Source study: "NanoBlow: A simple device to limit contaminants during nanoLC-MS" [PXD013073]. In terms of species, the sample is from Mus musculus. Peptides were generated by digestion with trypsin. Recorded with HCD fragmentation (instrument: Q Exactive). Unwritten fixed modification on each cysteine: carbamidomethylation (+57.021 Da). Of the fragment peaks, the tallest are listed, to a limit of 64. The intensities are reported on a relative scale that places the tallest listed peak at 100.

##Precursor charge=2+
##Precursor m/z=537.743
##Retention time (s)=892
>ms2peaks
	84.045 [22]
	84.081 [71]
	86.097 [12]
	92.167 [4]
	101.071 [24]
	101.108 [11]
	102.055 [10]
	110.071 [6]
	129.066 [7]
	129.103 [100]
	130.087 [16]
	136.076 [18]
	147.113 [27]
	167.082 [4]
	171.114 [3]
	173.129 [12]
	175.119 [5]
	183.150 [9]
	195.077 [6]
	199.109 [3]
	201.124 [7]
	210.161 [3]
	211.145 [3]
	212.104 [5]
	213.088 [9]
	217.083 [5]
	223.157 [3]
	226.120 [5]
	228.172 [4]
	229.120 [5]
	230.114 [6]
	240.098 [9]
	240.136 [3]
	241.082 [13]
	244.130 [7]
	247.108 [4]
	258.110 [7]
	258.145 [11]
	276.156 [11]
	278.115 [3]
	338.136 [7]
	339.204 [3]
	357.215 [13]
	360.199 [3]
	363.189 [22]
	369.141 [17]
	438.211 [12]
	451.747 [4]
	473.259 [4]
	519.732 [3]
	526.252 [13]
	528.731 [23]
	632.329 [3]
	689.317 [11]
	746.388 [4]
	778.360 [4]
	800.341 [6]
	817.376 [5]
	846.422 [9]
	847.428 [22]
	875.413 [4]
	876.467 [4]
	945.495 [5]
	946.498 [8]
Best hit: QEQYYSEK
Match confidence: very strong, 99%
Could also be: none close
Modifications: none; Explained intensity: 61%; Bond coverage: 6 of 7; Measured neutral mass: 1073.471 Da; Order taken from the database: Q1-E2
Fragment matches:
mz,ion
129.103,y1-H2O
84.081,immonium K-NH3
147.113,y1
101.071,a1
363.189,y3
84.045,immonium E-H2O
136.076,immonium Y
369.141,b3-NH3
130.087,y1-NH3
526.252,y4
241.082,b2-NH3
258.145,y2-H2O
276.156,y2
101.108,immonium K
689.317,y5
102.055,immonium E
240.098,b2-H2O
258.110,b2
230.114,a2
800.341,y6-NH3
817.376,y6